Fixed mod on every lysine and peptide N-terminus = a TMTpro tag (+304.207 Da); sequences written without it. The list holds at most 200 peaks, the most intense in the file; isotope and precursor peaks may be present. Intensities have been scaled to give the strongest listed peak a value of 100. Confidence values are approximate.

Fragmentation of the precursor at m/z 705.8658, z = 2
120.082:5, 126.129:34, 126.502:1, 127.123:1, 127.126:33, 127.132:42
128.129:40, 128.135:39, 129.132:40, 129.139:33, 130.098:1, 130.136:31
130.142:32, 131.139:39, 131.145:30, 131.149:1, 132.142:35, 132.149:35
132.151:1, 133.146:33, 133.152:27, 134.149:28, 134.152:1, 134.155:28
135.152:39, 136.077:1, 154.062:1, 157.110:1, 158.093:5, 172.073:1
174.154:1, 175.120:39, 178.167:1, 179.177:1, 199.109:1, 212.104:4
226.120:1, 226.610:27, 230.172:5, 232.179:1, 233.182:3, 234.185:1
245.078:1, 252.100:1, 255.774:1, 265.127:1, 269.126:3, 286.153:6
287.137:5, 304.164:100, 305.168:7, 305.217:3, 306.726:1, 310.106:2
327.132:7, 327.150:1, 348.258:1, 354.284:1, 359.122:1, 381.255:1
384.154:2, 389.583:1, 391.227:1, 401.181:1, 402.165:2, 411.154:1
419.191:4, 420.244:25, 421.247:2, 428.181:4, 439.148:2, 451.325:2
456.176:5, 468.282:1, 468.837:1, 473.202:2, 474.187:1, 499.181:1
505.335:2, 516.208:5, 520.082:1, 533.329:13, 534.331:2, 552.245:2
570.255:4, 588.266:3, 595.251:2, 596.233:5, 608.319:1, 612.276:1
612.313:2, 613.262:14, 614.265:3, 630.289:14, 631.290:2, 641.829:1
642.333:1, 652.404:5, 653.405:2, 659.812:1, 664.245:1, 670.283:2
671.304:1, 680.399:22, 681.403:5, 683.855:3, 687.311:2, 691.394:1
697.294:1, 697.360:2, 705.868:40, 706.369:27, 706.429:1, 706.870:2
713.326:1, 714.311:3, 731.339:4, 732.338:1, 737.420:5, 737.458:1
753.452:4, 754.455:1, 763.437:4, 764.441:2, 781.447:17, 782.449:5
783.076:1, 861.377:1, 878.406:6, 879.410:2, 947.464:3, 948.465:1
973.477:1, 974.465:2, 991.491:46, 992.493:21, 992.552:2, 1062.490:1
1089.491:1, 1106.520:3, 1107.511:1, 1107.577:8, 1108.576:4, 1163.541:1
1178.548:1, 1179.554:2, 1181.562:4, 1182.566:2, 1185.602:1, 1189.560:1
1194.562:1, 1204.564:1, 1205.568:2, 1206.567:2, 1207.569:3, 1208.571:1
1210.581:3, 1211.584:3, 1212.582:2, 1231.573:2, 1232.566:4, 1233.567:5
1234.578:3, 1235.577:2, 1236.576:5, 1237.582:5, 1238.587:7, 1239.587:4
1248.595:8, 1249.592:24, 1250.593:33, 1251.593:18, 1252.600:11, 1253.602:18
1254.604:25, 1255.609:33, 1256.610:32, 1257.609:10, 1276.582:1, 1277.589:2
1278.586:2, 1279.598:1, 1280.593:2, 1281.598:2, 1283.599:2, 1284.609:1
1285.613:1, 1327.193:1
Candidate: DIFTPNDER
Match probability: 99%
Mods: only the fixed ones
Calculated monoisotopic mass: 1409.7111 Da
Precursor mass error: +4.2 ppm
Explained intensity: 73%
Cleavages seen: 7 of 8
Source protein: Exocyst complex component 1 (Exoc1, Q8R3S6)
Residues whose order the peaks leave open: P5-N6
Fragment ions: 304.164 is y2; 991.491 is y8; 127.132 is tag reporter; 705.868 is prec^2+; 129.132 is tag reporter; 128.129 is tag reporter; 131.139 is tag reporter; 128.135 is tag reporter; 135.152 is tag reporter; 175.120 is y1; 132.142 is tag reporter; 132.149 is tag reporter; 126.129 is tag reporter; 127.126 is tag reporter; 129.139 is tag reporter; 133.146 is tag reporter; 130.142 is tag reporter; 130.136 is tag reporter; 131.145 is tag reporter; 134.149 is tag reporter; 134.155 is tag reporter; 133.152 is tag reporter; 706.369 is prec^2+ isotope; 420.244 is b1; 680.399 is b3; 992.493 is y8 isotope; 781.447 is b4; 630.289 is y5; 613.262 is y5-NH3; 533.329 is b2; 1107.577 is b7; 327.132 is internal PND; 305.168 is y2 isotope; 878.406 is y7; 286.153 is y2-H2O; 120.082 is Imm-F; 158.093 is y1-NH3; 456.176 is internal PNDE; 681.403 is b3 isotope; 652.404 is a3; 287.137 is y2-NH3; 782.449 is b4 isotope; 516.208 is y4-NH3; 428.181 is internal TPND; 763.437 is b4-H2O; 753.452 is a4; 731.339 is y6; 212.104 is internal PN; 1108.576 is b7 isotope; 419.191 is y3; 305.217 is intact tag; 614.265 is y5-NH3 isotope; 714.311 is y6-NH3; 505.335 is a2; 879.410 is y7 isotope; 402.165 is y3-NH3; 974.465 is y8-NH3; 631.290 is y5 isotope; 697.360 is prec-NH3^2+; 534.331 is b2 isotope; 706.870 is prec^2+ 2nd isotope; 421.247 is b1 isotope; 764.441 is b4-H2O isotope; 653.405 is a3 isotope; 992.552 is b6; 713.326 is y6-H2O; 401.181 is y3-H2O; 359.122 is internal NDE; 157.110 is y1-H2O; 973.477 is y8-H2O; 861.377 is y7-NH3; 131.149 is tag reporter; 754.455 is a4 isotope; 199.109 is internal TP; 127.123 is tag reporter; 732.338 is y6 isotope; 612.276 is y5-H2O; 245.078 is internal DE; 134.152 is tag reporter; 132.151 is tag reporter

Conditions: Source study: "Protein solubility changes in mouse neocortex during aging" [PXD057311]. Source species: Mus musculus. Experimental condition: run type: fraction series; material: neocortex; fraction: basic pH fraction 54. For digestion, trypsin was used. The peptide ions were fragmented by HCD; the mass spectrometer was Orbitrap Exploris 480.